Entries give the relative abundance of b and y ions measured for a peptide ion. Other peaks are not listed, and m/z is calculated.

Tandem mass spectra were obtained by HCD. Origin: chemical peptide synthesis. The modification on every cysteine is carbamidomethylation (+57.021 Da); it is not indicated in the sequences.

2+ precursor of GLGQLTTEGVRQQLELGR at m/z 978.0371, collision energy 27
  171.113/11 (b2)
  175.119/34 (y1)
  232.140/14 (y2)
  345.224/100 (y3)
  356.193/17 (b4)
  469.277/6 (b5)
  474.267/17 (y4)
  570.325/9 (b6)
  578.333/89 (y10(2+))
  587.351/9 (y5)
  642.855/11 (y11(2+))
  693.378/17 (y12(2+))
  715.410/11 (y6)
  800.415/26 (b8)
  805.928/17 (b15(2+))
  843.468/23 (y7)
  864.474/9 (y15(2+))
  892.984/26 (y16(2+))
  949.526/17 (y17(2+))
  1112.606/23 (b11)
  1155.659/26 (y10)
  1368.723/23 (b13)
  1610.850/43 (b15)
  1780.955/14 (b17)

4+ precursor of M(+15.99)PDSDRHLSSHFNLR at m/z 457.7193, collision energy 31
  175.119/17 (y1)
  275.161/8 (y4(2+))
  288.203/13 (y2)
  343.690/24 (y5(2+))
  359.645/2 (b6(2+))
  370.865/5 (y9(3+))
  381.501/10 (b10(3+))
  387.206/7 (y6(2+))
  402.246/58 (y3)
  422.899/12 (y10(3+))
  461.241/4 (y11(3+))
  487.264/9 (y8(2+))
  490.252/24 (y12(3+))
  528.594/29 (y13(3+))
  549.314/100 (y4)
  555.794/10 (y9(2+))
  560.945/52 (y14(3+))
  571.748/8 (b10(2+))
  633.844/2 (y10(2+))
  686.373/14 (y5)
  734.874/12 (y12(2+))
  773.405/7 (y6)
  792.387/19 (y13(2+))
  860.437/13 (y7)

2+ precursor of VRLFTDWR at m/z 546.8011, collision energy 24
  175.119/2 (y1)
  361.198/100 (y2)
  732.404/93 (b6)
  837.425/2 (y6)

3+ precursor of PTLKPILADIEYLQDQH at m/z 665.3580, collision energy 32
  156.077/52 (y1)
  199.108/17 (b2)
  284.135/24 (y2)
  312.192/8 (b3)
  320.656/6 (y5(2+))
  325.715/4 (b6(2+))
  382.257/9 (b7(2+))
  399.162/50 (y3)
  402.188/7 (y6(2+))
  417.776/7 (b8(2+))
  440.287/22 (b4)
  475.289/100 (b9(2+))
  527.221/48 (y4)
  531.832/20 (b10(2+))
  596.353/19 (b11(2+))
  640.305/70 (y5)
  650.424/14 (b6)
  763.508/11 (b7)
  803.368/68 (y6)
  834.545/17 (b8)
  932.411/46 (y7)
  949.572/79 (b9)
  1045.495/8 (y8)
  1062.656/11 (b10)
  1160.522/9 (y9)
  1191.698/20 (b11)
  1231.559/4 (y10)

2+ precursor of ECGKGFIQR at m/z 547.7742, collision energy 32
  175.119/16 (y1)
  290.081/12 (b2)
  303.178/13 (y2)
  347.102/2 (b3)
  374.727/7 (y6(2+))
  403.238/12 (y7(2+))
  416.262/15 (y3)
  483.253/40 (y8(2+))
  532.218/2 (b5)
  563.330/16 (y4)
  620.352/100 (y5)
  679.287/2 (b6)
  748.446/11 (y6)
  792.371/1 (b7)
  805.468/54 (y7)
  920.429/1 (b8)
  965.499/1 (y8)

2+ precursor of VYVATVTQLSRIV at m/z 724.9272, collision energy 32
  231.170/5 (y2)
  263.139/100 (b2)
  362.207/29 (b3)
  387.271/9 (y3)
  433.245/6 (b4)
  474.303/20 (y4)
  534.292/5 (b5)
  544.327/2 (y10(2+))
  587.388/14 (y5)
  633.361/2 (b6)
  715.446/16 (y6)
  816.494/61 (y7)
  915.562/28 (y8)
  1016.610/42 (y9)
  1087.647/53 (y10)
  1186.715/32 (y11)
  1218.684/6 (b11)
  1349.779/2 (y12)

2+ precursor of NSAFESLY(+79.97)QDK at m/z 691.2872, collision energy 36
  147.113/16 (y1)
  202.082/100 (b2)
  262.140/22 (y2)
  273.119/64 (b3)
  373.660/2 (y5(2+))
  390.198/19 (y3)
  417.176/5 (y6(2+))
  420.188/2 (b4)
  633.228/70 (y4)
  746.312/26 (y5)
  833.344/85 (y6)
  962.387/30 (y7)
  1109.455/39 (y8)
  1180.492/15 (y9)

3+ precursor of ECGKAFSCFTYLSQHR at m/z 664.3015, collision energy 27
  175.119/18 (y1)
  264.138/8 (y4(2+))
  290.081/12 (b2)
  312.178/16 (y2)
  320.680/12 (y5(2+))
  347.102/1 (b3)
  402.212/18 (y6(2+))
  440.236/17 (y3)
  452.735/18 (y7(2+))
  470.686/6 (b8(2+))
  475.197/2 (b4)
  526.270/8 (y8(2+))
  527.268/100 (y4)
  544.220/4 (b9(2+))
  546.234/3 (b5)
  594.744/9 (b10(2+))
  606.285/6 (y9(2+))
  640.353/87 (y5)
  649.801/8 (y10(2+))
  676.276/6 (b11(2+))
  693.302/5 (b6)
  723.335/9 (y11(2+))
  732.818/2 (b12(2+))
  758.854/13 (y12(2+))
  780.334/3 (b7)
  803.416/72 (y6)
  822.901/4 (y13(2+))
  851.412/27 (y14(2+))
  904.464/45 (y7)
  931.427/2 (y15(2+))
  940.365/9 (b8)
  1051.532/12 (y8)
  1087.434/4 (b9)
  1188.481/5 (b10)
  1211.563/2 (y9)
  1298.595/2 (y10)
  1351.545/2 (b11)

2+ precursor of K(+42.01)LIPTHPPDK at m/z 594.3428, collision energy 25
  147.113/3 (y1)
  284.197/53 (b2)
  359.193/2 (y3)
  396.206/2 (y7(2+))
  397.281/42 (b3)
  452.748/4 (y8(2+))
  456.245/29 (y4)
  593.304/3 (y5)
  694.352/2 (y6)
  732.440/14 (b6)
  791.405/100 (y7)
  829.493/2 (b7)
  904.489/37 (y8)
  1017.573/7 (y9)
  1041.573/3 (b9)

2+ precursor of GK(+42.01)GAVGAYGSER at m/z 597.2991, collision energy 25
  175.119/2 (y1)
  228.134/47 (b2)
  285.156/26 (b3)
  356.193/30 (b4)
  391.194/2 (y3)
  448.215/13 (y4)
  455.261/29 (b5)
  512.283/4 (b6)
  568.788/5 (y11(2+))
  583.320/6 (b7)
  611.278/18 (y5)
  682.315/11 (y6)
  739.337/100 (y7)
  746.383/3 (b8)
  838.405/52 (y8)
  909.442/14 (y9)
  966.464/95 (y10)